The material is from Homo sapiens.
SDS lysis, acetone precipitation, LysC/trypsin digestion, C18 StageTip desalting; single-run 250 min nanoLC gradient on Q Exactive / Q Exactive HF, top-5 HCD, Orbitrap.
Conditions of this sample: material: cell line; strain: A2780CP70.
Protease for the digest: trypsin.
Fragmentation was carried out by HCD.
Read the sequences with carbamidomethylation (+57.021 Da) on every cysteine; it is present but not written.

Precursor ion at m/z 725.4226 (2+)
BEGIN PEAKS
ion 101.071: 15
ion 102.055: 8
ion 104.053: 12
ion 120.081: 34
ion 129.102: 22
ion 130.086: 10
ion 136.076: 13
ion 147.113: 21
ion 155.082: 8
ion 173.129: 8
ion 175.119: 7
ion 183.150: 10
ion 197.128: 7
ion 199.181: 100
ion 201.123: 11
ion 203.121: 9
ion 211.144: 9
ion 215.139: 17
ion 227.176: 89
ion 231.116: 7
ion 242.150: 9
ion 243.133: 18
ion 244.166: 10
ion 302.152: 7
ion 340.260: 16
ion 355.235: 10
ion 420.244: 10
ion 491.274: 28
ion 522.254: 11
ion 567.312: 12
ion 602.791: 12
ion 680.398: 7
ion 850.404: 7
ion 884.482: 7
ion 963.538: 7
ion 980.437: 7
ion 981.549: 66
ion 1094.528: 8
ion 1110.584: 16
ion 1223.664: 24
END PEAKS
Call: IIIEPGFLFTTAK (firm)
Error: +1.9 ppm | Intensity explained: 76%
Peaks accounted for: 102.055 = immonium E, 120.081 = immonium F, 129.102 = y1-H2O, 130.086 = y1-NH3, 147.113 = y1, 155.082 = int(PG), 199.181 = a2, 201.123 = y2-NH3, 215.139 = int(IE-CO), 227.176 = b2, 243.133 = int(IE), 302.152 = int(PGF), 340.260 = b3, 420.244 = y4, 491.274 = y9^2, 567.312 = y5, 680.398 = y6, 884.482 = y8, 963.538 = y9-H2O, 981.549 = y9, 1110.584 = y10, 1223.664 = y11